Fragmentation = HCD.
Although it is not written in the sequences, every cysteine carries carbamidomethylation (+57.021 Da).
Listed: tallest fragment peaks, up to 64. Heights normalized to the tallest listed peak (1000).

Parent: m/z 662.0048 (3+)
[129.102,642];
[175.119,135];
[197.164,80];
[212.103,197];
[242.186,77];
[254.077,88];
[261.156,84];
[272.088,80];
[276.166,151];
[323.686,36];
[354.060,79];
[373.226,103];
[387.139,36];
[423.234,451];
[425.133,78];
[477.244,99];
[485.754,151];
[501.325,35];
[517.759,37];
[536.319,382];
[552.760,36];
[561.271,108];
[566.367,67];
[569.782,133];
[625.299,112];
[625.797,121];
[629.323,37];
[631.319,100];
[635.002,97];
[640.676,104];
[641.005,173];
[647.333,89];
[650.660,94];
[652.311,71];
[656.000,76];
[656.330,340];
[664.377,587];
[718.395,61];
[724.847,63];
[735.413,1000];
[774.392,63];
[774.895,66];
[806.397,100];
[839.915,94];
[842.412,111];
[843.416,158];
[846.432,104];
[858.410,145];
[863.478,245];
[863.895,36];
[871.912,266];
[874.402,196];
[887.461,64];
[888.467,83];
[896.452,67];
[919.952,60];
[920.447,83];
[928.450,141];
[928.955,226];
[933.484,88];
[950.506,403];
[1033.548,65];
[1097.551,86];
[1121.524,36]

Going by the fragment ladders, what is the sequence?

Neutral precursor mass: 1982.993 Da, from m/z 662.0048 at charge 3+.

y ladder, read from the C-terminal end, beginning with water plus a proton (19.018):
y1 175.119: +156.101 = R
y2 276.166: +101.047 = T
y3 423.234: +147.068 = F
y4 536.319: +113.085 = L/I
y5 664.377: +128.058 = Q
y6 735.413: +71.036 = A
y7 863.478: +128.065 = Q
y8 950.506: +87.028 = S
y9 1097.551: +147.045 = M(+15.99)
The gap from the last y ion to the whole peptide (MH+) is 886.45, which corresponds to a stretch of undetermined residues

Starting from a proton (1.007), the b series reads from the N-terminus:
b2 242.186: +241.179 = a gap that fits K + L/I (order open)
b3 373.226: +131.040 = M
b4 501.325: +128.099 = K
b ion 887.461: +386.136 = a stretch of undetermined residues
b ion 1121.524: +234.063 = a gap that fits M(+15.99) + S (order open)

Together the steps give <241.179>MK<386.136>M(ox)SQAQLFTR, with each open stretch written as its mass. I and L are not distinguished.

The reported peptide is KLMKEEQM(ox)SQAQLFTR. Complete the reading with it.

241.179 Da is KL, whose residues add up to 241.179.
386.136 Da is EEQ, whose residues add up to 386.144.
The peptide's calculated mass is 1982.992 Da.

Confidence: 99%
Annotated peaks: 175.12 = y1 +R | 276.17 = y2 +T | 423.23 = y3 +F | 536.32 = y4 +L | 664.38 = y5 +Q | 735.41 = y6 +A | 863.48 = y7 +Q | 950.51 = y8 +S | 1097.55 = y9 +M(ox) | 806.40 = y13++ | 871.91 = y14++ +M | 928.45 = y15++ +L | 242.19 = b2 +KL | 373.23 = b3 +M | 501.33 = b4 +K | 887.46 = b7 +EEQ | 517.76 = b8++ +M(ox) | 1121.52 = b9 +S | 561.27 = b9++ | 625.30 = b10++ +Q | 724.85 = b12++ +AQ | 323.69 = y5-H2O++ | 718.40 = y6-NH3 | 933.48 = y8-NH3 | 1033.55 = y9-CH4SO | 774.39 = y13-CH4SO++ | 839.92 = y14-CH4SO++ | 919.95 = y15-NH3++ | 552.76 = b9-NH3++ | 652.31 = b11-NH3++ | 896.45 = b15-H2O++ | 640.68 = p-CH4SO+++ | 656.00 = p-H2O+++ | 656.33 = p-NH3+++ | 625.80 = b10++ iso1 | 641.01 = p-CH4SO+++ iso1 | 774.90 = y13-CH4SO++ iso1 | 920.45 = y15-NH3++ iso1 | 928.96 = y15++ iso1